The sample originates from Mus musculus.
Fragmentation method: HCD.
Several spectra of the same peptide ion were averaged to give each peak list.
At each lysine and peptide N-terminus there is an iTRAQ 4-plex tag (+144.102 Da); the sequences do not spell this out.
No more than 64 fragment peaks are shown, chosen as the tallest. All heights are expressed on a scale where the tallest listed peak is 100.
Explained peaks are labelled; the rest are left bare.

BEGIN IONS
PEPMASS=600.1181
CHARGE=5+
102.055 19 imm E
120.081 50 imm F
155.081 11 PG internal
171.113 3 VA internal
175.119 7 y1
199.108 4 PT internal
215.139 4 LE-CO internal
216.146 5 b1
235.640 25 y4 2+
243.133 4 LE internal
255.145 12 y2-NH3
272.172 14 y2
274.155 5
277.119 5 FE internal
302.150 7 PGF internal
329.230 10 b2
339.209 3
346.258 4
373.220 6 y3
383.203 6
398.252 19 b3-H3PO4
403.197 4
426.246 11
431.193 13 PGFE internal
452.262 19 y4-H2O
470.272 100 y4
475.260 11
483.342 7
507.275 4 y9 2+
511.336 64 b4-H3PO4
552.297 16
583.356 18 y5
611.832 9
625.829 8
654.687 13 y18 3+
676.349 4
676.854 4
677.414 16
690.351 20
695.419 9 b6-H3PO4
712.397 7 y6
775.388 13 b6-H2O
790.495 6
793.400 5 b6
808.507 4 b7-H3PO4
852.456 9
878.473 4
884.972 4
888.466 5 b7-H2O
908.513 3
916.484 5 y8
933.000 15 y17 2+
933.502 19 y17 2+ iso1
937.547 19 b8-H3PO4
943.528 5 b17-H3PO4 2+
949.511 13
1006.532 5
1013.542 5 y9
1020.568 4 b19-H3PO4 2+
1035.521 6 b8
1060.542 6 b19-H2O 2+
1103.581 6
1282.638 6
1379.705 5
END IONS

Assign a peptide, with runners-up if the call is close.
ALS(ph)LPSLEPPGELREVAPGFELPTPR (confidence 99%)

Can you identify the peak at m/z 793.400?
The ion at m/z 793.400 is b6, corresponding to the first 6 residues (ALSLPS), charge 1+.